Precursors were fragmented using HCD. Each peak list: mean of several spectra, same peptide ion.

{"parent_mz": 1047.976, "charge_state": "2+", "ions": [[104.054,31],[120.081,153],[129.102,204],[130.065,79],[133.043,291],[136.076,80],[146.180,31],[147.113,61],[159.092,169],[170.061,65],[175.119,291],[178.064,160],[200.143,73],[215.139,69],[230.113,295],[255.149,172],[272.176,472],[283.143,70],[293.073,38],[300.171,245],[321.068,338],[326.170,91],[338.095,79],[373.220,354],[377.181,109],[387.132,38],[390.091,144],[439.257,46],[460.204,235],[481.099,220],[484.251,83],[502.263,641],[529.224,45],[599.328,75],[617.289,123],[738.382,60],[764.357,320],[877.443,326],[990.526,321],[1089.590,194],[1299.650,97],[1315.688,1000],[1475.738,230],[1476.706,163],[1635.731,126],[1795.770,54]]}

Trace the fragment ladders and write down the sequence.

Since the precursor at m/z 1047.976 has charge 2+, its neutral mass is 2093.937 Da.

Start at 19.018 (water plus a proton) and follow the y series from the C-terminus:
y1 175.119: +156.101 = R
y3 373.220: +198.101 = possibly P + T
y4 502.263: +129.043 = E
y5 617.289: +115.026 = D
y6 764.357: +147.068 = F
y7 877.443: +113.086 = L/I
y8 990.526: +113.083 = L/I
y9 1089.590: +99.064 = V
y11 1315.688: +226.098 = possibly E + P
y 1795.770: +480.082 = a stretch that the mass alone does not identify
From the final y ion to the whole peptide (MH+): 299.17 = possibly L/I + W

In the b series, reading runs from the N-terminus and begins at a proton (1.007):
b2 300.171: +299.164 = possibly L/I + W
b 460.204: +160.033 = possibly C + G

Given the precursor mass, the b ion at 460.204 and the y ion at 1315.688 break bonds that are 320.06 apart: a stretch that the mass alone does not identify

Together the steps give <gap 299.164><gap 160.033><gap 320.06><gap 226.098>VLLFDE<gap 198.101>R, with each open stretch written as its mass. Read L as L or I.

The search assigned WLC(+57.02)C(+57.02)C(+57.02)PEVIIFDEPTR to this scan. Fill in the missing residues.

299.164: WL, 299.163 by calculation
160.033: C(+57.02), 160.031 by calculation
320.06: C(+57.02)C(+57.02), 320.061 by calculation
226.098: PE, 226.095 by calculation
198.101: PT, 198.100 by calculation
The whole peptide comes to 2093.937 Da, against 2093.937 measured.

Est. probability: 0.99
What each peak is:
* 120.081 = imm(F)
* 133.043 = imm(C(cam))
* 159.092 = imm(W)
* 175.119 = y1
* 272.176 = a2
* 293.073 = internal C(+57.02)C(+57.02)-CO
* 300.171 = b2
* 321.068 = internal C(+57.02)C(+57.02)
* 326.170 = internal PEV
* 373.220 = y3
* 387.132 = internal C(+57.02)PE
* 439.257 = internal PEVI
* 460.204 = b3
* 481.099 = internal C(+57.02)C(+57.02)C(+57.02)
* 484.251 = y4-H2O
* 502.263 = y4
* 617.289 = y5
* 764.357 = y6
* 877.443 = y7
* 990.526 = y8
* 1089.590 = y9
* 1315.688 = y11
* 1795.770 = y14